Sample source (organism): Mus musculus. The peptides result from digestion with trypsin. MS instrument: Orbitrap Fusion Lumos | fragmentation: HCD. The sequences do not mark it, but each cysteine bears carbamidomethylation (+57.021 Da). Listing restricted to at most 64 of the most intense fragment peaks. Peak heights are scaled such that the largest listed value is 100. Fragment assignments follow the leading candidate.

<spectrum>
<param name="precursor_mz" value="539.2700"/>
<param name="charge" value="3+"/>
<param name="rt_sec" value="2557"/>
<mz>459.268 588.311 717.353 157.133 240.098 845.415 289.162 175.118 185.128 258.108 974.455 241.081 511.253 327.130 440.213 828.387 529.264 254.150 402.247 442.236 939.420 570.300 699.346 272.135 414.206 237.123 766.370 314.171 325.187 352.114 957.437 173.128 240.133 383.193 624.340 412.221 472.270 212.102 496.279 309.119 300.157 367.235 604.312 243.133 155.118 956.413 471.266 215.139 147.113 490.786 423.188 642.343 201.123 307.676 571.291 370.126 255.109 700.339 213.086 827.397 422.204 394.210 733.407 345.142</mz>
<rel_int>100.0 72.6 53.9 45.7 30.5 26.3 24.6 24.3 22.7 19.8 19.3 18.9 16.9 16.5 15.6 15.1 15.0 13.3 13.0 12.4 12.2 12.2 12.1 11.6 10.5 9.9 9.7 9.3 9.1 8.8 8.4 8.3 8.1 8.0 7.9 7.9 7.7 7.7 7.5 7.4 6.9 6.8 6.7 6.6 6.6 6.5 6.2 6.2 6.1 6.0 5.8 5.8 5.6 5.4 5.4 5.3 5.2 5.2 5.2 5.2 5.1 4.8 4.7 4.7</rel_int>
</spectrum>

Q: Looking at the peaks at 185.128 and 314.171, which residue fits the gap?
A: Here the gap is 129.043, a match for glutamate (E) with its residue mass of 129.043.

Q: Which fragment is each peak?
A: y1 (175.118), y2 (289.162), y3 (402.247), y4 (459.268), y5 (588.311), y6 (717.353), y7 (845.415), y8 (974.455), b2 (185.128), b3 (314.171), b5 (529.264), b6 (642.343), y2-NH3 (272.135), y5-H2O (570.300), y6-H2O (699.346), y7-H2O (827.397), y7-NH3 (828.387), y7-H2O^2 (414.206), y8-NH3 (957.437), b5-H2O (511.253), b6-H2O (624.340), a2 (157.133), internal-SI-CO (173.128), internal-SI (201.123), internal-IE-CO (215.139), internal-EQ-H2O (240.098), internal-IE (243.133), internal-EQ (258.108), internal-EGL (300.157), internal-EQS-H2O (327.130), internal-EQS (345.142)

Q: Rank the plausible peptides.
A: AIEQSIEQEEGLNR [0.99]

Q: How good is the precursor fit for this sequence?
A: Calculated m/z: 539.2689; error: +2.0 ppm.

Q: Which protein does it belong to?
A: Syntaxin-1B (Stx1b, P61264), residues 94 to 107.